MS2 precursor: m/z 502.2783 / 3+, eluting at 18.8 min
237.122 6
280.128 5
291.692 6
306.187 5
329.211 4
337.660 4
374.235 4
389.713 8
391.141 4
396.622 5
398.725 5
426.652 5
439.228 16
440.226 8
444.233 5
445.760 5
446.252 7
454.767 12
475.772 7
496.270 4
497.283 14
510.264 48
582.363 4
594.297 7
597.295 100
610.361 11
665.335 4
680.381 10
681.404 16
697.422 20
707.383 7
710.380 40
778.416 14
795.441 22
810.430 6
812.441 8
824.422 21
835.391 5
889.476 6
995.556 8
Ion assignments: 439.228 [y3+] | 510.264 [y4+] | 597.295 [y5+] | 710.380 [y6+] | 824.422 [y7+] | 497.283 [b4+] | 610.361 [b5+] | 681.404 [b6+] | 795.441 [b7+] | 454.767 [b8++] | 995.556 [b9+] | 778.416 [b7-NH3+] | 389.713 [b7-NH3++] | 445.760 [b8-H2O++] | 446.252 [b8-NH3++] | 496.270 [p-H2O+++]
First choice: RPKDLANLSATYR [secure, 99%]
Mods: none | Calculated monoisotopic mass: 1503.8158 Da | Precursor mass error: -1.8 ppm | Explained intensity: 70% | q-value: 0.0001 | Organism: Caulobacter vibrioides | Observed mass: 1503.813 Da | Residues whose order the peaks leave open: R1-D4, T11-R13

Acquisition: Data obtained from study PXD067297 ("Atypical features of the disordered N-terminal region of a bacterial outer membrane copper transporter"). Derived from Caulobacter vibrioides NA1000. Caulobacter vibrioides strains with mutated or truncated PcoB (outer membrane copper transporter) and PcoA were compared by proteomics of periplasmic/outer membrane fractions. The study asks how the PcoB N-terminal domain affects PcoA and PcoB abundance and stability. Sample conditions: strain: NA1000; medium: PYE. Digestion was done with trypsin. For these measurements the instrument was timsTOF Pro.